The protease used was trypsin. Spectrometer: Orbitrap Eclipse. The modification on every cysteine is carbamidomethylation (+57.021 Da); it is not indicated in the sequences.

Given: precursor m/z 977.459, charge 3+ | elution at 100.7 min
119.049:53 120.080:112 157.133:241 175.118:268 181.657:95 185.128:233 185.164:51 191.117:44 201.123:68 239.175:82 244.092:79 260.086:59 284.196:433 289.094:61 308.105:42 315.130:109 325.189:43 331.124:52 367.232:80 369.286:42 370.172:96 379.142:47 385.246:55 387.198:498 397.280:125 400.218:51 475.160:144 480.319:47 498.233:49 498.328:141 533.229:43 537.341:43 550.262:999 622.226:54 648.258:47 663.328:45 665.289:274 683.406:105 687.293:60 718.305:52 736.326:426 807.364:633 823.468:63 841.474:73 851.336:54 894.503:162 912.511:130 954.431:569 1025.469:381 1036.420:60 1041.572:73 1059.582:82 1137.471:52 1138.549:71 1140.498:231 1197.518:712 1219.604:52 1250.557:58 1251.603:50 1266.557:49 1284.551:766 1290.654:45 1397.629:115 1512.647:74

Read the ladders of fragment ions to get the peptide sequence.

The precursor appears at m/z 977.459 with charge 3+; its neutral mass is 2929.355 Da.

y series, C-terminal residue first, counted from water plus a proton (19.018):
y1 175.118: +156.100 = R
y3 387.198: +212.080 = a gap that could be D + P
y4 550.262: +163.064 = Y
y5 665.289: +115.027 = D
y6 736.326: +71.037 = A
y7 807.364: +71.038 = A
y8 954.431: +147.067 = F
y9 1025.469: +71.038 = A
y10 1140.498: +115.029 = D
y11 1197.518: +57.020 = G
y12 1284.551: +87.033 = S
y13 1397.629: +113.078 = L/I
y14 1512.647: +115.018 = D
Intact peptide (MH+) less the final y ion: 1417.72 = residues not identified by this step

b ladder, starting at 1.007 for a proton, read from the N-terminus:
b2 185.128: +184.121 = a gap that could be A + L/I
b3 284.196: +99.068 = V
b4 397.280: +113.084 = L/I
b5 498.328: +101.048 = T
b7 683.406: +185.078 = a gap that could be A + N, or G + Q
b9 841.474: +158.068 = a gap that could be A + S, or G + T
b10 912.511: +71.037 = A
b11 1059.582: +147.071 = F
b12 1219.604: +160.022 = C(+57.02)
b13 1290.654: +71.050 = A

From b 1290.654, y 1512.647 and the neutral mass: 128.07 = a gap that could be Q, or A + G

What the steps support is [184.121]VLT[185.078][158.068]AFCA[128.07]DLSGDAFAADY[212.080]R; they leave the rest open. L is written for L/I.

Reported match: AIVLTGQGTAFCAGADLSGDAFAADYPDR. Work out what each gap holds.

184.121 Da is AI, whose residues add up to 184.121.
185.078 Da is GQ, whose residues add up to 185.080.
158.068 Da is GT, whose residues add up to 158.069.
128.07 Da is GA, whose residues add up to 128.059.
212.080 Da is PD, whose residues add up to 212.080.
Calculated mass 2929.355 Da; observed 2929.355 Da.

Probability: 99%
Fragment annotation: 120.08: Imm-F, 157.13: a2, 175.12: y1, 185.13: b2, 201.12: int LS, 244.09: int GAD, 260.09: int SGD, 284.20: b3, 289.09: int CAG, 308.11: int FC, 315.13: int AGAD, 331.12: int SGDA, 369.29: a4, 370.17: y3-NH3, 379.14: int AFC, 387.20: y3, 397.28: b4, 400.22: int LTGQ, 480.32: b5-H2O, 498.33: b5, 533.23: y4-NH3, 537.34: b6-H2O, 550.26: y4, 648.26: y5-NH3, 665.29: y5, 683.41: b7, 736.33: y6, 807.36: y7, 823.47: b9-H2O, 841.47: b9, 894.50: b10-H2O, 912.51: b10, 954.43: y8, 1025.47: y9, 1041.57: b11-H2O, 1059.58: b11, 1140.50: y10, 1197.52: y11, 1219.60: b12, 1284.55: y12, 1290.65: b13, 1397.63: y13, 1512.65: y14